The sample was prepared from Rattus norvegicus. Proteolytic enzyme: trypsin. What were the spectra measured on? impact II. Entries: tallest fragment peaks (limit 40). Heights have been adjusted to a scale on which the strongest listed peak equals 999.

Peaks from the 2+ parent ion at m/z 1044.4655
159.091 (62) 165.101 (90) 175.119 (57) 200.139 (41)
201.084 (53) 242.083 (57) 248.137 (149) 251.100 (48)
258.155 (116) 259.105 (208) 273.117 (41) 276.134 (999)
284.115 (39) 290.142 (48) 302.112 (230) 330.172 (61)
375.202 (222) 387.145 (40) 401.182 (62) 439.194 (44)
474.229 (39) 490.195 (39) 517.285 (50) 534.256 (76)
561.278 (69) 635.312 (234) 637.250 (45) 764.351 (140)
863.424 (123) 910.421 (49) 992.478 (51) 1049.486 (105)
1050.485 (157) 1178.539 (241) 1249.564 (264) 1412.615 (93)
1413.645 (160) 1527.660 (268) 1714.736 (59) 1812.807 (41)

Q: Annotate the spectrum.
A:
  276.13 b2
  1527.66 y13
  1249.56 y11
  1178.54 y10
  635.31 y5
  302.11 int. WD
  375.20 b3
  259.11 b2-NH3
  248.14 a2
  764.35 y6
  863.42 y7
  1049.49 y9
  1412.62 y12
  561.28 b4
  159.09 W immonium
  401.18 int. VWD
  175.12 y1
  201.08 int. AE
  992.48 y8
  910.42 b7
  290.14 y2
  273.12 y2-NH3
  1812.81 y15

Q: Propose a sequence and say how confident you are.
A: FQVWDYAEGEVETMLDR
Confidence: 99%

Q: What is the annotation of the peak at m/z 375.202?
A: The ion at m/z 375.202 is b3, corresponding to the first 3 residues (FQV), charge 1+.

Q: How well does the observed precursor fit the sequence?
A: The theoretical value, m/z 1044.4726, yields a relative error of -6.8 ppm.

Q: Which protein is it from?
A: 5-hydroxymethyl-dUMP N-hydrolase (Dnph1, O35820), residues 129 to 145.

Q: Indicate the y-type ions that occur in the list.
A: y1, y2, y5, y6, y7, y8, y9, y10, y11, y12, y13 and y15.